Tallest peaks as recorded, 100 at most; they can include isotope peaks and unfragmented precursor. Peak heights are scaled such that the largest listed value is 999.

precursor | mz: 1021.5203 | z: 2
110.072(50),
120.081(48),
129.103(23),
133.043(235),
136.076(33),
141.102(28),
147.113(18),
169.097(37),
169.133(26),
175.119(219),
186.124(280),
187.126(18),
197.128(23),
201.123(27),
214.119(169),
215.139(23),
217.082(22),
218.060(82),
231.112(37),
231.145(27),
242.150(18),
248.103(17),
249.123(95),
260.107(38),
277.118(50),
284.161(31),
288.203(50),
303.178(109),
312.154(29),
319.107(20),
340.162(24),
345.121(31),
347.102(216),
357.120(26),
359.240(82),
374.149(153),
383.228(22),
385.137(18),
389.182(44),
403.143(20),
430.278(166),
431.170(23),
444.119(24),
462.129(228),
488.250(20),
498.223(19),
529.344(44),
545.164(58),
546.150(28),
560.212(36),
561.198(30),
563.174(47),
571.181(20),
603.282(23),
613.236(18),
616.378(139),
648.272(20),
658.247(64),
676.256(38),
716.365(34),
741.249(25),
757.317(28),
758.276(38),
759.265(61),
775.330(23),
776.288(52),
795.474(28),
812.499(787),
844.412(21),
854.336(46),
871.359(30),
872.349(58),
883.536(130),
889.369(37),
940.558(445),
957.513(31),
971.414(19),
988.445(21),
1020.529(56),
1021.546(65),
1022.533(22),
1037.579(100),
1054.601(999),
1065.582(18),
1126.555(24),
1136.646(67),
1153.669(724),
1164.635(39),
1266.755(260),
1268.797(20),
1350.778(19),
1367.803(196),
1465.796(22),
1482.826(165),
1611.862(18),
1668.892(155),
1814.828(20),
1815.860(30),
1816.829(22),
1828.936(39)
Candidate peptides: {"NVC(+57.02)GEDTLVNGAPVSVAALR": "very high"}
Formula: C85H144N26O30S; Calculated monoisotopic mass: 2041.0262 Da; Precursor error: -0.1 ppm; Share of listed intensity explained: 81%; Bond coverage: 17 of 19; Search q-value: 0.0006; Neutral mass: 2041.026 Da
Ions assigned: 133.043 [immonium C(cam)] | 141.102 [internal AP-CO] | 169.097 [internal AP] | 169.133 [internal PV-CO] | 175.119 [y1+] | 186.124 [a2+] | 187.126 [a2+ M+1] | 197.128 [internal PV] | 214.119 [b2+] | 215.139 [internal TL] | 217.082 [internal DT] | 218.060 [internal C(+57.02)G] | 242.150 [internal VAA] | 260.107 [internal VC(+57.02)] | 284.161 [internal PVS] | 288.203 [y2+] | 340.162 [internal NGAP] | 347.102 [internal C(+57.02)GE] | 357.120 [b3-NH3+] | 359.240 [y3+] | 374.149 [b3+] | 383.228 [internal PVSV] | 403.143 [internal GEDT] | 430.278 [y4+] | 431.170 [b4+] | 462.129 [internal C(+57.02)GED] | 529.344 [y5+] | 560.212 [b5+] | 616.378 [y6+] | 758.276 [b7-H2O+] | 759.265 [b7-NH3+] | 776.288 [b7+] | 795.474 [y8-NH3+] | 812.499 [y8+] | 871.359 [b8-H2O+] | 872.349 [b8-NH3+] | 883.536 [y9+] | 889.369 [b8+] | 940.558 [y10+] | 971.414 [b9-NH3+] | 988.445 [b9+] | 1037.579 [y11-NH3+] | 1054.601 [y11+] | 1136.646 [y12-NH3+] | 1153.669 [y12+] | 1266.755 [y13+] | 1350.778 [y14-NH3+] | 1367.803 [y14+] | 1465.796 [y15-NH3+] | 1482.826 [y15+] | 1611.862 [y16+] | 1668.892 [y17+] | 1828.936 [y18+]

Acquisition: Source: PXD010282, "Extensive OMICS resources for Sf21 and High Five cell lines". Organisms in this study: Spodoptera frugiperda and Trichoplusia ni. Sample details: strain: Sf21; material: cells; extract: tryptic peptides, high pH reversed-phase prefractionated; method: MaxQuant Andromeda peak list, HCD FTMS. Proteins were cut into peptides with trypsin. Peaks come from MaxQuant's processed lists, in which most multiply charged fragments are given as 1+.